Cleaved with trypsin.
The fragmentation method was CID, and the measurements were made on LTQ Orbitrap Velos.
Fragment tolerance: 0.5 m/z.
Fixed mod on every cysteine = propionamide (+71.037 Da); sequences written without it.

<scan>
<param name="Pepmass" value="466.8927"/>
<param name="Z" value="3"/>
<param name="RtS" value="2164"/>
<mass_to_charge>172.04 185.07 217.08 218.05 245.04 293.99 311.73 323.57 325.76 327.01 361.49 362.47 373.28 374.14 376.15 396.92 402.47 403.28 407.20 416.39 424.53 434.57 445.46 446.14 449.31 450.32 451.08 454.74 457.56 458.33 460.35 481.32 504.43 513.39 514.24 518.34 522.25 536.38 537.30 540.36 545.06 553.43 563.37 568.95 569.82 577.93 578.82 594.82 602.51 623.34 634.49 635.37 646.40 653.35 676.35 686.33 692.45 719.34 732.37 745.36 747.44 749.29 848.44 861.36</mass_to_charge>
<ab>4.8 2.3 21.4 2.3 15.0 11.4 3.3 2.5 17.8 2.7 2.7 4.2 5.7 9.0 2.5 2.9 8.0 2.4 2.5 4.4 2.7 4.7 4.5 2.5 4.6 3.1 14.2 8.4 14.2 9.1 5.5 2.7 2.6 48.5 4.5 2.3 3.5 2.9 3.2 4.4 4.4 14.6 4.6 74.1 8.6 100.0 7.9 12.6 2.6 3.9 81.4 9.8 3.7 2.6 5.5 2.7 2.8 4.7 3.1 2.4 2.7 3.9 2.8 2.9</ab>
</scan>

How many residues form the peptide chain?
Number of residues: 11.

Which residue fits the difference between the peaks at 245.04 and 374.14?
The match is glutamate (E): gap 129.10, residue mass 129.04.

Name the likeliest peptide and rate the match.
#1 MLEPYDLKDM[Oxidation]K | 95%

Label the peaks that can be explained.
y_9^2+ 577.93
y_10^2+ 634.49
y_9-18^2+ 568.95
y_8^2+ 513.39
a_2 217.08
y_5^2+ 325.76
b_2 245.04
b_9^2+ 553.43
y_2 293.99
b_3 374.14
b_6 749.29
y_4 537.30

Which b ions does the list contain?
b2, b3, b6 and b9.

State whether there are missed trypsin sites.
The number of missed sites is 1: after K8.

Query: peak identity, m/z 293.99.
m/z 293.99 corresponds to y_2, i.e. the last 2 residues (MK), charge 1+.

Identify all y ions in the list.
y2, y4, y5, y8, y9 and y10.